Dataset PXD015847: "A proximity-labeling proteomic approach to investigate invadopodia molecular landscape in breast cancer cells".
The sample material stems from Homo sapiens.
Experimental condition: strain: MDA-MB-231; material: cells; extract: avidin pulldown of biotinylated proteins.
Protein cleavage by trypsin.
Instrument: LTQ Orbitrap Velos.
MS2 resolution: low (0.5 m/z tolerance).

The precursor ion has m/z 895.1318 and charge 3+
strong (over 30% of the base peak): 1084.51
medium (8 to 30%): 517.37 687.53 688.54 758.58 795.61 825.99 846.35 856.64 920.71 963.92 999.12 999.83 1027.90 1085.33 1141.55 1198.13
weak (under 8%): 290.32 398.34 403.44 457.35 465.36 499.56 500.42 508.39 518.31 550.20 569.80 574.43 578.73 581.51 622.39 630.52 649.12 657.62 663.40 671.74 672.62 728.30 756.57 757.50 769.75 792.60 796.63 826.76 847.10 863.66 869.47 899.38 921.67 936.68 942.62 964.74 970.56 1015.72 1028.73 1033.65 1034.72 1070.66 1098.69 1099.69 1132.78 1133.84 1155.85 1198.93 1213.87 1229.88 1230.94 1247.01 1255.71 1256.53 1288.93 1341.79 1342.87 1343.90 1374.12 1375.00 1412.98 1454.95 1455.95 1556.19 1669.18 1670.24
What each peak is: 290.32 y2 | 517.37 y4 | 630.52 y5 | 687.53 y6 | 758.58 y7 | 1015.72 y9 | 1229.88 y11 | 1342.87 y12 | 757.50 b6 | 856.64 b7 | 970.56 b8 | 1098.69 b9 | 1155.85 b10 | 1341.79 b11 | 1454.95 b12 | 963.92 b16^2 | 999.12 b17^2 | 1027.90 b18^2 | 1084.51 b19^2 | 1141.55 b20^2 | 500.42 y4-NH3 | 825.99 b14-H2O^2 | 942.62 a8 | 1070.66 a9 | 518.31 y4 isotope | 688.54 y6 isotope | 1099.69 b9 isotope | 1230.94 y11 isotope | 1343.90 y12 isotope | 1455.95 b12 isotope
Assignment: [+57.0215]-RVEESVVNQGWITLQEAGINLDR
Conf.: 25%
Competing matches: RVEE[+57.0215]SVVNQGWITLQEAGINLDR (25%); RVE[+57.0215]ESVVNQGWITLQEAGINLDR (25%)
The fragments leave the site open.
Measured neutral mass: 2682.374 Da